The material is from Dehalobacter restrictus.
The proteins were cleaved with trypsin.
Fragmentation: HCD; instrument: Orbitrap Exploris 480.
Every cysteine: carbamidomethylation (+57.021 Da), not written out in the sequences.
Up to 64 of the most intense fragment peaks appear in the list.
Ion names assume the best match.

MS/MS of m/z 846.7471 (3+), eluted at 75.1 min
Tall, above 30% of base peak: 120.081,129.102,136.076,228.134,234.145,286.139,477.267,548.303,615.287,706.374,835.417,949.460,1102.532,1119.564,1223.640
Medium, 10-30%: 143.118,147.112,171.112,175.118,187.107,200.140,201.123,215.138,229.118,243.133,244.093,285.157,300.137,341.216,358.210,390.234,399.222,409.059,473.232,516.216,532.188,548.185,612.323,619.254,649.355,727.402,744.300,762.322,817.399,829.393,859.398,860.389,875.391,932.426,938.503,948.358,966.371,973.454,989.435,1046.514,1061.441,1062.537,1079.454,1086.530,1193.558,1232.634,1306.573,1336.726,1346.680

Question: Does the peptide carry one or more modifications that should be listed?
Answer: Yes, it is modified: oxidation on M6.

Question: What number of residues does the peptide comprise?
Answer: Residues: 25.

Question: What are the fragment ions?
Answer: y1-H2O+ (129.102) | int(LG-CO) (143.118) | y1+ (147.112) | int(LG) (171.112) | b2+ (187.107) | int(LN-CO) (200.140) | int(TI) (215.138) | int(LN) (228.134) | y2+ (234.145) | int(NE) (244.093) | int(NLG) (285.157) | b3-H2O+ (300.137) | int(ILN) (341.216) | y4+ (390.234) | y5+ (477.267) | int(PGM[+15.9949]MD) (548.185) | y6+ (548.303) | b6+ (619.254) | y7+ (649.355) | y8+ (706.374) | y9-H2O+ (817.399) | y9+ (835.417) | y10-NH3+ (932.426) | b9-H2O+ (948.358) | y10+ (949.460) | b9+ (966.371) | b10-H2O+ (1061.441) | y11+ (1062.537) | b10+ (1079.454) | y12-NH3+ (1102.532) | y12+ (1119.564) | y13+ (1232.634) | b12+ (1306.573) | y14+ (1346.680)

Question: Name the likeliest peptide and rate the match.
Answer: {"VSMPGM[+15.9949]MDTILNLGLNEGTASGVSK": "probable, 90%", "VSMPGMM[+15.9949]DTILNLGLNEGTASGVSK": "outside chance, 10%"}
Localization is not certain.

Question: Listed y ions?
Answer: y1, y2, y4, y5, y6, y7, y8, y9, y10, y11, y12, y13 and y14.

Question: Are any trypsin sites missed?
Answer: None were missed.

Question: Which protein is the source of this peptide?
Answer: Pyruvate, phosphate dikinase (GQ588_03370, A0A857DGC1), residues 99 to 123.